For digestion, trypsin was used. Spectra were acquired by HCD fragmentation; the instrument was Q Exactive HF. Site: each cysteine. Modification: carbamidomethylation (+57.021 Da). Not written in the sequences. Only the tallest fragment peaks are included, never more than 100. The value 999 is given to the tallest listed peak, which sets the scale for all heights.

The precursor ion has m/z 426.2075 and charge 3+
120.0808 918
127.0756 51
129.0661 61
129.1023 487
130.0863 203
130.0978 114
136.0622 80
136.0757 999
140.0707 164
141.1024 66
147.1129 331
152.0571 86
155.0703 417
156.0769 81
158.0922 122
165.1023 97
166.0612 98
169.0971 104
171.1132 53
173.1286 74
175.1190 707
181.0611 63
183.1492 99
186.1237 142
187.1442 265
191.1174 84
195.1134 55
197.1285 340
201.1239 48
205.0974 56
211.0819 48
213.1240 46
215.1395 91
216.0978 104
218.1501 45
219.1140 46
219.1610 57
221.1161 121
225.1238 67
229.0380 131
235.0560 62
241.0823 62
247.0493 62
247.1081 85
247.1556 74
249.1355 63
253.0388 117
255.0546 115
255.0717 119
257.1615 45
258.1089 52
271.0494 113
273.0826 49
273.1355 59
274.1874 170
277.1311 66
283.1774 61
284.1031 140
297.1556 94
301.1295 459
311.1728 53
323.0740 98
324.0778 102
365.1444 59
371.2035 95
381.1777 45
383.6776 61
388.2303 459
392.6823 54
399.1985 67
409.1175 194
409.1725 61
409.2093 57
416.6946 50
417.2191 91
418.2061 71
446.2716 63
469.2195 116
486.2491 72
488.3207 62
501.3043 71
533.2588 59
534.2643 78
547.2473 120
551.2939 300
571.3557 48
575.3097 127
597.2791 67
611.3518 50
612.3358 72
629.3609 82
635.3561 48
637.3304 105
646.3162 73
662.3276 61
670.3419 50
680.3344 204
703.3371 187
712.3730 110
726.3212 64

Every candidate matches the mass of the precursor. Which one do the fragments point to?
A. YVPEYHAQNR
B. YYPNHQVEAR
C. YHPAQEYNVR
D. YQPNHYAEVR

C, YHPAQEYNVR. Count the b and y ions that match: 2 for A, 1 for B, 9 for C and 3 for D.

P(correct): 99%
Fragment ions: 136.0757 (Imm-Y), 158.0922 (y1-NH3), 175.1190 (y1), 257.1615 (y2-NH3), 273.1355 (a2), 274.1874 (y2), 297.1556 (PAQ internal), 301.1295 (b2), 371.2035 (y3-NH3), 388.2303 (y3), 469.2195 (b4), 534.2643 (y4-NH3), 551.2939 (y4), 597.2791 (b5), 662.3276 (y5-H2O), 680.3344 (y5), 726.3212 (b6)